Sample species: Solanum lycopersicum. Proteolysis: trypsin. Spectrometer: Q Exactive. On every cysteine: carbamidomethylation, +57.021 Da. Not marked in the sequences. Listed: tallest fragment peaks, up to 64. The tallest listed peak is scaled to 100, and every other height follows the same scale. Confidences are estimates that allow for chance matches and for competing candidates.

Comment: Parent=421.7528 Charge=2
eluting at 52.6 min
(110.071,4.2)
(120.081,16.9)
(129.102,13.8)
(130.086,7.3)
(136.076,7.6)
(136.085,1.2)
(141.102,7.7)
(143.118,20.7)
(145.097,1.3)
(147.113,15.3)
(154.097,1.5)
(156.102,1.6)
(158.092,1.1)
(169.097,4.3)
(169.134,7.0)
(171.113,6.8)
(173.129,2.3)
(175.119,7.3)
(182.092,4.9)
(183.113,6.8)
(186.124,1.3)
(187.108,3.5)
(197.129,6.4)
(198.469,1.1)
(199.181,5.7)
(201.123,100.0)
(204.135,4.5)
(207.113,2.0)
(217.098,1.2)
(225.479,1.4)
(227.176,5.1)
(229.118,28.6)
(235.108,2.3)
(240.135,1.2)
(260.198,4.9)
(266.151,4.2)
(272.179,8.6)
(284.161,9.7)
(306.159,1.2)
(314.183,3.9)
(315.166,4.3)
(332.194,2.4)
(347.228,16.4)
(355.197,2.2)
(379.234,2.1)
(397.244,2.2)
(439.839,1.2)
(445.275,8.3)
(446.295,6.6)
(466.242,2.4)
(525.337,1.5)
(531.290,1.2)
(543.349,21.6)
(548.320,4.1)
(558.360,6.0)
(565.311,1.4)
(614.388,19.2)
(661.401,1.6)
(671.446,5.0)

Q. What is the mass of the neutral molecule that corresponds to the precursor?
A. Multiplying (m/z − 1.00728) by 2 gives a neutral mass of 841.491 Da.

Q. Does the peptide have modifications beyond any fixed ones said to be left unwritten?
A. None.

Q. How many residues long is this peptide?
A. It has 8 residues.

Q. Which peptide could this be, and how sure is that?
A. DLAPVSLK, 99%

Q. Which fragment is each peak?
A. y(1)-H2O at 129.102 | y(1)-NH3 at 130.086 | int AP-CO at 141.102 | y(1) at 147.113 | int AP at 169.097 | int PV-CO at 169.134 | int VS at 187.108 | int PV at 197.129 | a(2) at 201.123 | b(2) at 229.118 | y(2) at 260.198 | int PVS-H2O at 266.151 | y(5)²⁺ at 272.179 | int PVS at 284.161 | y(3) at 347.228 | int APVS at 355.197 | int PVSL at 397.244 | y(4) at 446.295 | y(5)-H2O at 525.337 | y(5) at 543.349 | y(6) at 614.388

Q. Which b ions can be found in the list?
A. b2.

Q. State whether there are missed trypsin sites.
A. None present.